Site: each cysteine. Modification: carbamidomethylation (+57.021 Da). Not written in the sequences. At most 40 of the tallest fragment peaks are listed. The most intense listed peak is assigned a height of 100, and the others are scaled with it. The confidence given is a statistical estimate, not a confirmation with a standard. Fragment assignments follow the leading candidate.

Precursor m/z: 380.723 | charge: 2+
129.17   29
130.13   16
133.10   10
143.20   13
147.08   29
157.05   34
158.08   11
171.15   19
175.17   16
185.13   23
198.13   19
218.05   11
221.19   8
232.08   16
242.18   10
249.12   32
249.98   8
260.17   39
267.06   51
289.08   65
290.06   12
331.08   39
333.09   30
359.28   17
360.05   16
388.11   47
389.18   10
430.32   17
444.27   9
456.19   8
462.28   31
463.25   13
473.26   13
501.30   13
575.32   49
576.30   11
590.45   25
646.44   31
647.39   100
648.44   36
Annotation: 147.08 -> y1 +K, 260.17 -> y2 +I, 359.28 -> y3 +V, 430.32 -> y4 +A, 590.45 -> y5 +C, 647.39 -> y6 +G, 171.15 -> b2 +IG, 331.08 -> b3 +C, 501.30 -> b5 +AV, 129.17 -> y1-H2O, 242.18 -> y2-H2O, 143.20 -> a2, 473.26 -> a5, 648.44 -> y6 isotope
Best match: IGCAVIK
Estimated confidence: 99%
Also possible: none
Formula: C33H61N9O9S
Monoisotopic mass: 759.4313 Da
Bonds covered: 6 of 6
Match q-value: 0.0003
Neutral mass: 759.431 Da
Stretches of unproven order: none

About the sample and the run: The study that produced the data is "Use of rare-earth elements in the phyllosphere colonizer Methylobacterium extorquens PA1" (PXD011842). The origin of the sample is Methylorubrum extorquens PA1. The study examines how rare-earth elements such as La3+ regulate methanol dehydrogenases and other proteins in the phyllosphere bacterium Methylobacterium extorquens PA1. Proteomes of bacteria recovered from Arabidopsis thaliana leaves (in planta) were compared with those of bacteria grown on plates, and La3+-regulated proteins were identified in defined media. Conditions of this sample: strain: PA1; material: bacterial cells; setting: in planta (Arabidopsis thaliana phyllosphere). The protein sample was treated with trypsin for digestion. Peptides were fragmented with HCD and the spectra were recorded on Orbitrap Fusion. Low-resolution MS/MS; allow 0.5 m/z on fragment masses.